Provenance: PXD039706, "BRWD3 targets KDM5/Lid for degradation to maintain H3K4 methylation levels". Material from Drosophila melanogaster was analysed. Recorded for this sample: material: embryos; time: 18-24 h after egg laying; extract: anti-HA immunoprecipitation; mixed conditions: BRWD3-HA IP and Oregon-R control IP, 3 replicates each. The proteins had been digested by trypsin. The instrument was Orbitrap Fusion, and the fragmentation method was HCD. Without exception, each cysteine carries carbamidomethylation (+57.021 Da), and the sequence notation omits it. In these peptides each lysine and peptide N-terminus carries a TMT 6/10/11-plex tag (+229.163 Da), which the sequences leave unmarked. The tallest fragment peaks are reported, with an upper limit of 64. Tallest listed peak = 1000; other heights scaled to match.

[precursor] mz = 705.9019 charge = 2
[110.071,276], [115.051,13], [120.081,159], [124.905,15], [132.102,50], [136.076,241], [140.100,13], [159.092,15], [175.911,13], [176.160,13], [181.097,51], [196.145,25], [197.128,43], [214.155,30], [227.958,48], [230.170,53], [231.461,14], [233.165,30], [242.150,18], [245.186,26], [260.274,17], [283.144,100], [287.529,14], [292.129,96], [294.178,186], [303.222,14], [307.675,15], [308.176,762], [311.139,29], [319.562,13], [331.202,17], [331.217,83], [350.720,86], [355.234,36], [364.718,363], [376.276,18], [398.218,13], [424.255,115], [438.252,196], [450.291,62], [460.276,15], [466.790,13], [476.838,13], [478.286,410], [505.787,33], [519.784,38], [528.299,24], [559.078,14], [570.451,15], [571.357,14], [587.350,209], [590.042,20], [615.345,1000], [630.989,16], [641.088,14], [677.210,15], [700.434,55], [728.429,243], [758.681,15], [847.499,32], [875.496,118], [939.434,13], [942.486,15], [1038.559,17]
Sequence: TFHIFYQLL
Probability: 99%
Chemical formula: C68[13C]4H104N13[15N]O15
Intensity explained: 69%
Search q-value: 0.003
Precursor neutral mass: 1409.789 Da
Peak identities: 132.102 y1 | 245.186 y2 | 331.217 b1 | 478.286 b2 | 615.345 b3 | 728.429 b4 | 364.718 b4++ | 875.496 b5 | 438.252 b5++ | 1038.559 b6 | 519.784 b6++ | 355.234 y3-H2O | 460.276 b2-H2O | 303.222 a1 | 450.291 a2 | 587.350 a3 | 700.434 a4 | 847.499 a5 | 214.155 internal-QL-CO | 242.150 internal-QL | 283.144 internal-FY-CO | 292.129 internal-YQ | 311.139 internal-FY | 398.218 internal-FHI | 110.071 immonium H | 120.081 immonium F | 136.076 immonium Y | 230.170 tag ion